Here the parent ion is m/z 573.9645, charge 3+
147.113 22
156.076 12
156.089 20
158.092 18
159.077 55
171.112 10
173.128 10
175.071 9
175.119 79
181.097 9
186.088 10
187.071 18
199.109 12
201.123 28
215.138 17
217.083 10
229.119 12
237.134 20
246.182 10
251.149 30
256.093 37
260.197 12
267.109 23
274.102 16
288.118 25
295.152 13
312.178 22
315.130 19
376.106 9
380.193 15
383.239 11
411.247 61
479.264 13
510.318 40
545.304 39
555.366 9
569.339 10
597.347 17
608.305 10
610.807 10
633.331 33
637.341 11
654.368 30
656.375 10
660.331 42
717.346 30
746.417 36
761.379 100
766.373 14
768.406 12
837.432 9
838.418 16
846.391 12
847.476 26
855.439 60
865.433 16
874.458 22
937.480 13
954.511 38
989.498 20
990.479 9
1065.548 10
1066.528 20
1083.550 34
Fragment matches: 175.119 [y1 +R] | 312.178 [y2 +H] | 411.247 [y3 +V] | 510.318 [y4 +V] | 597.347 [y5 +S] | 654.368 [y6 +G] | 768.406 [y7 +N] | 855.439 [y8 +S] | 954.511 [y9 +V] | 1083.550 [y10 +E] | 610.807 [y11(2+) +H] | 159.077 [b2 +TG] | 288.118 [b3 +E] | 637.341 [b6 +VLH] | 766.373 [b7 +E] | 865.433 [b8 +V] | 1066.528 [b10 +SN] | 158.092 [y1-NH3] | 295.152 [y2-NH3] | 837.432 [y8-H2O] | 838.418 [y8-NH3] | 937.480 [y9-NH3] | 1065.548 [y10-H2O] | 187.071 [int. GE] | 201.123 [int. EV-CO] | 229.119 [int. EV] | 237.134 [int. VH] | 251.149 [int. LH] | 267.109 [int. HE] | 380.193 [int. LHE] | 479.264 [int. EVLH]
Top candidate: TGEVLHEVSNGSVVHR - 99%
Mods: none
Molecular formula: C72H118N24O25
Calculated monoisotopic mass: 1718.8700 Da
Precursor mass error: +1.0 ppm
Backbone bonds with an ion: 13 of 15
Species: Homo sapiens
Observed mass: 1718.872 Da
Order taken from the database: T1-G2, V4-L5

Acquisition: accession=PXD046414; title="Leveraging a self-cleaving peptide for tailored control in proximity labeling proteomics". Sample species: Homo sapiens. The digestion used trypsin. The instrument was Q Exactive HF. Multiply charged fragments may be listed at their singly charged m/z, since the data were charge-deconvoluted.